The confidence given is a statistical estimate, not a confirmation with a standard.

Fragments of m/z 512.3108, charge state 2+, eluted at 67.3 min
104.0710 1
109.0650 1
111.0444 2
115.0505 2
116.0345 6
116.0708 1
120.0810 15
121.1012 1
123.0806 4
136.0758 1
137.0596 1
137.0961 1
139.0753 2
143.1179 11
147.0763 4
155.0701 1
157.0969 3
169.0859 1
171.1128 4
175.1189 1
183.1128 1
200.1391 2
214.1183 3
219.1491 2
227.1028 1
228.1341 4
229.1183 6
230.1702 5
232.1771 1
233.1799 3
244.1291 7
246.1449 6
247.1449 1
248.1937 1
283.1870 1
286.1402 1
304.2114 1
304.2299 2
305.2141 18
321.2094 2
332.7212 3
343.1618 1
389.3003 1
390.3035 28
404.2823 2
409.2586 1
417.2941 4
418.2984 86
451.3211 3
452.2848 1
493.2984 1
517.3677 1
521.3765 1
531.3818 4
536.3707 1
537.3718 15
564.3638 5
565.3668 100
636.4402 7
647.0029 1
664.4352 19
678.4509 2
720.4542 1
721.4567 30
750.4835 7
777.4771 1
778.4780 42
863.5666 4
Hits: {"[TMTpro]-IFVGGLN": "45%", "[TMTpro]-LFVGGLN": "45%"}
These differ only by I and L, which have the same mass.
Marked peaks, taking the likeliest candidate:
* 115.0505 = y1-18
* 116.0345 = y1-17
* 120.0810 = immonium F
* 143.1179 = internal GL-28
* 157.0969 = internal VG
* 171.1128 = internal GL
* 214.1183 = internal VGG
* 219.1491 = internal FV-28
* 228.1341 = y2-18
* 229.1183 = y2-17
* 246.1449 = y2
* 247.1449 = internal FV
* 286.1402 = y3-17
* 305.2141 = cleaved tag
* 343.1618 = y4-17
* 390.3035 = a1
* 418.2984 = b1
* 537.3718 = a2
* 565.3668 = b2
* 636.4402 = a3
* 664.4352 = b3
* 721.4567 = b4
* 750.4835 = a5
* 778.4780 = b5

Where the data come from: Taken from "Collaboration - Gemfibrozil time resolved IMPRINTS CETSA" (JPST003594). Species of origin: Homo sapiens. The sample: strain: PC3; fraction: 18. Digest: trypsin. The instrument was Q Exactive, and the fragmentation method was HCD.